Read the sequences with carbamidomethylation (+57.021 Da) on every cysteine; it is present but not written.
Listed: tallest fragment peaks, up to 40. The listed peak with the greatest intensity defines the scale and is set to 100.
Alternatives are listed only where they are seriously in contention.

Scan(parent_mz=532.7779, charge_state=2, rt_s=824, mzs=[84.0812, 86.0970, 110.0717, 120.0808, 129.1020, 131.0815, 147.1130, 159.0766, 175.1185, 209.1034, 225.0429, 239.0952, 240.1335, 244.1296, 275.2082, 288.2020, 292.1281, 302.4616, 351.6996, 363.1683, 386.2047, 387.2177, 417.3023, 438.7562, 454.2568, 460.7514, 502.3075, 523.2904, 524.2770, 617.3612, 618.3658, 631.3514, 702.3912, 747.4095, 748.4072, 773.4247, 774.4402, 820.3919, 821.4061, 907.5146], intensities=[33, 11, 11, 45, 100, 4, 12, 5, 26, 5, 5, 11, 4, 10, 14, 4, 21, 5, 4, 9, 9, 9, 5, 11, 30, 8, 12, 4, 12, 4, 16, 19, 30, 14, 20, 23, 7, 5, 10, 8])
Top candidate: SGFAAEAQRK
Confidence: firm, 99%
Mods: none; Chemical formula: C45H73N15O15; Calculated monoisotopic mass: 1063.5411 Da; Error: +0.2 ppm; Share of listed intensity explained: 55%; Bonds covered: 6 of 9; Taxon: Nasonia vitripennis; Order not fixed by the main ion series: S1-G2, A7-R9
Fragment assignments:
- 84.0812: immonium K-NH3
- 120.0808: immonium F
- 129.1020: y(1)-H2O
- 147.1130: y(1)
- 292.1281: b(3)
- 351.6996: y(6)++
- 363.1683: b(4)
- 387.2177: y(7)++
- 460.7514: y(8)++
- 502.3075: y(4)
- 631.3514: y(5)
- 702.3912: y(6)
- 773.4247: y(7)

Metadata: Sample organism: Nasonia vitripennis. Peptides were produced with trypsin as the protease. MS used: Q Exactive HF.